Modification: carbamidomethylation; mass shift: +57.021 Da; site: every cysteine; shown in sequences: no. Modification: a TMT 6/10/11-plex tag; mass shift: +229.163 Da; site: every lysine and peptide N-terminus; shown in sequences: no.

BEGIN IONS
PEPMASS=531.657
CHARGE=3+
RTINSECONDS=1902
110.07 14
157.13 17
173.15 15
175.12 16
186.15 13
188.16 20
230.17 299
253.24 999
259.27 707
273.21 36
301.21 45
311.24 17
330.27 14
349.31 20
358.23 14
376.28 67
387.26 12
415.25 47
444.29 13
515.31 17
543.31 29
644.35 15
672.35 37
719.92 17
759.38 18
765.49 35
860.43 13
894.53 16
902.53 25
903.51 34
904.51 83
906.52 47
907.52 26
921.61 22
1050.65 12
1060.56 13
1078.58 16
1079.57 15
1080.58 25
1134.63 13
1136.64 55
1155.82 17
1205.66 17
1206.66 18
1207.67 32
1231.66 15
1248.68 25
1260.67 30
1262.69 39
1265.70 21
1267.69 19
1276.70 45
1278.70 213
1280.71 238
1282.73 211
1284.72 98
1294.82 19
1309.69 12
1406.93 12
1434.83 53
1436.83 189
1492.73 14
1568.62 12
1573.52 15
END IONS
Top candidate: ANQESTKK [90%]
Modifications: only the fixed ones
Bond coverage: 7 of 7
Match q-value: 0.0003
Residues whose order the peaks leave open: none
Fragment ions: intact tag (230.17); y1 (376.28); b2 (415.25); b1 (301.21); b4 (672.35); a1 (273.21); b3 (543.31); y4 (921.61); b5 (759.38); a3 (515.31); a4 (644.35); b6 (860.43); a2 (387.26); y5 (1050.65)

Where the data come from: In terms of species, the sample is from Mytilus galloprovincialis. Sample conditions: run type: fraction series; material: gills; mixed conditions: control, solvent control (acetone) and TDCPP 10 µg/L at 7 and 28 days; extract: high pH reversed-phase peptide fraction; fraction: fraction 5. Peptides were generated by digestion with trypsin. The instrument was LTQ Orbitrap Elite.